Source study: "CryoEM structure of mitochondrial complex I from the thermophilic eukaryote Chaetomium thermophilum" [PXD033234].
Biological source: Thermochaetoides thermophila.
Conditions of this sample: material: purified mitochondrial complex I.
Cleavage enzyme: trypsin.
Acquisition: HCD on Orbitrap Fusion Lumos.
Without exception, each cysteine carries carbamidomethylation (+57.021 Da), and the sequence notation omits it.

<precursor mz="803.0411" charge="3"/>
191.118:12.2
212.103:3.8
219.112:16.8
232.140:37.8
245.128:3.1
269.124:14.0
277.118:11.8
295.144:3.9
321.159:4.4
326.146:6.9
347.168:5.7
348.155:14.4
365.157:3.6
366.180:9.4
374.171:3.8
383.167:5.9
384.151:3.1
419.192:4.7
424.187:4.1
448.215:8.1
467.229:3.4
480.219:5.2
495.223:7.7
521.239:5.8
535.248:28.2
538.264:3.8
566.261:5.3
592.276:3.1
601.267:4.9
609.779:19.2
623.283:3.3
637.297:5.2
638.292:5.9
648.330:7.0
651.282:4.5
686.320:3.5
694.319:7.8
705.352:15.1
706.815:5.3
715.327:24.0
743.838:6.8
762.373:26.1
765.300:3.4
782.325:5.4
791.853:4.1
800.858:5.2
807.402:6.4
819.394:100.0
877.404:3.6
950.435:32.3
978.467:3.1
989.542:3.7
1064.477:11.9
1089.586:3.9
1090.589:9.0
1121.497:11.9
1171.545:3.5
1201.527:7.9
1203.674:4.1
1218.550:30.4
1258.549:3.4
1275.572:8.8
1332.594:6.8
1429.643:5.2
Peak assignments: 232.14 = y2 +GR; 347.17 = y3 +D; 448.22 = y4 +T; 535.25 = y5 +S; 648.33 = y6 +L; 705.35 = y7 +G; 762.37 = y8 +G; 819.39 = y9 +G; 950.44 = y10 +M; 1064.48 = y11 +N; 1121.50 = y12 +G; 1218.55 = y13 +P; 609.78 = y13 2+; 1275.57 = y14 +G; 638.29 = y14 2+; 1332.59 = y15 +G; 1429.64 = y16 +P; 715.33 = y16 2+; 743.84 = y17 2+ +G; 800.86 = y19 2+ +GG; 219.11 = b2 +AF; 366.18 = b3 +F; 495.22 = b4 +E; 566.26 = b5 +A; 637.30 = b6 +A; 694.32 = b7 +G; 807.40 = b8 +L; 978.47 = b11 +GGG; 1201.53 = y13-NH3; 601.27 = y13-NH3 2+; 1258.55 = y14-NH3; 706.82 = y16-NH3 2+; 791.85 = y19-H2O 2+; 877.40 = y21-NH3 2+; 1171.55 = b14-H2O; 191.12 = a2; 467.23 = a4; 538.26 = a5; 212.10 = internal GGP; 269.12 = internal PGN; 277.12 = internal FE; 295.14 = internal FF; 326.15 = internal GPGN; 348.16 = internal FEA; 419.19 = internal FEAA; 424.19 = internal FFE; 480.22 = internal PGGPGN
ID: AFFEAAGLGGGPGGPGNMGGGLSTDGR
Match probability: 0.99
PTMs: none
Chemical formula: C102H155N31O35S
Matched intensity: 89%
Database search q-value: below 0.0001
Protein: V-type proton ATPase subunit (CTHT_0006530, G0RYF7)
Position in protein: 276-302
Protein's organism: Chaetomium thermophilum